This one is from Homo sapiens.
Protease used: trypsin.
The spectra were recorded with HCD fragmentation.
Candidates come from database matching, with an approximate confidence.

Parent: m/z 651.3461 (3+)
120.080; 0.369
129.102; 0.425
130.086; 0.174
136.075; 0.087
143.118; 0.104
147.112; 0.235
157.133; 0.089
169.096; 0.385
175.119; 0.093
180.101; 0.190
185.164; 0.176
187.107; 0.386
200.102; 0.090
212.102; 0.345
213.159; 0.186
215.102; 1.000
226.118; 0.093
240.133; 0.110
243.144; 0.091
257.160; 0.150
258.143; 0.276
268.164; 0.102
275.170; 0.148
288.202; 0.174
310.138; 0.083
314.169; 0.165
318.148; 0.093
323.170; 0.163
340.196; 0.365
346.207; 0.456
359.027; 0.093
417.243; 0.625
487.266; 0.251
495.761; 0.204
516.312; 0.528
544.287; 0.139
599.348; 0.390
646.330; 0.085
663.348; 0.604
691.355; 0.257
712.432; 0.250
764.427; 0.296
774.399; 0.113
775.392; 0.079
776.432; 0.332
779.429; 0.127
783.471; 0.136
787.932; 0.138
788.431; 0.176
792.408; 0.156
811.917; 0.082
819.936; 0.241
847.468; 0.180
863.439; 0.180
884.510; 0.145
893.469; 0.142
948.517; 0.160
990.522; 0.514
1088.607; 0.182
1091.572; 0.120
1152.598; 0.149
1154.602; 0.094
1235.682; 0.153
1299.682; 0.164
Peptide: VDVPNKFGFTALM[Oxidation]VAAQK (prob. 99%)
Modifications: oxidation on M13
Chemical formula: C89H142N22O25S
Mass error: -3.7 ppm
Protein: Fibronectin type 3 and ankyrin repeat domains protein 1 (FANK1, Q8TC84)
Observed mass: 1951.016 Da
Peak identities: 120.080 = imm F, 129.102 = y1-H2O, 130.086 = y1-NH3, 147.112 = y1, 187.107 = a2, 200.102 = int AQ, 212.102 = int PN, 215.102 = b2, 243.144 = int NK, 257.160 = y2-H2O, 258.143 = y2-NH3, 275.170 = y2, 314.169 = b3, 318.148 = int M[Oxidation]VA, 340.196 = int PNK, 346.207 = y3, 417.243 = y4, 487.266 = int PNKF, 516.312 = y5, 544.287 = b10-H2O^2, 599.348 = y6-CH4SO, 663.348 = y6, 691.355 = int PNKFGF, 712.432 = y7-CH4SO, 776.432 = y7, 783.471 = y8-CH4SO, 787.932 = y15-CH4SO^2, 788.431 = y15-CH4SO^2 isotope, 819.936 = y15^2, 847.468 = y8, 948.517 = y9, 1088.607 = y11-CH4SO, 1152.598 = y11, 1299.682 = y12